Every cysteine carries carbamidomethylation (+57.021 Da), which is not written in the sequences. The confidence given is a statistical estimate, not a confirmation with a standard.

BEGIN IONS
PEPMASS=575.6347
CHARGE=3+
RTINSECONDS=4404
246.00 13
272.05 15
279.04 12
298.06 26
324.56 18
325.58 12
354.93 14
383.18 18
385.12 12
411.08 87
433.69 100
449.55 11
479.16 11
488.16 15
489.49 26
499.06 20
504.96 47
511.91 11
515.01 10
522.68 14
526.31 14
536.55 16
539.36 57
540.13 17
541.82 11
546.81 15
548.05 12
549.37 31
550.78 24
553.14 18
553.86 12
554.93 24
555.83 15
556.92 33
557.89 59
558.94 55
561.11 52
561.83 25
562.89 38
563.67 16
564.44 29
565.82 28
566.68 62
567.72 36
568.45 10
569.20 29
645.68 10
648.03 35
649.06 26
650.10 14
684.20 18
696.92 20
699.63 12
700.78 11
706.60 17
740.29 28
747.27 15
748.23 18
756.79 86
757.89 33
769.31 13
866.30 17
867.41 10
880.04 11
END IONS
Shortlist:
- VLPEAPEELVCELAR, 90%
Modifications: only the fixed ones
Theoretical neutral mass: 1723.8815 Da
Matched intensity: 22%
Bonds covered: 6 of 14
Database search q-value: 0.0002
Labelled peaks:
- 246.00: y2
- 433.69: b8++
- 488.16: y4
- 539.36: b10++
- 648.03: y5
- 740.29: b13++
- 747.27: y6
- 756.79: y13++

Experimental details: Digestion was done with trypsin. The experiment used CID for fragmentation. MS2 resolution: low (0.5 m/z tolerance).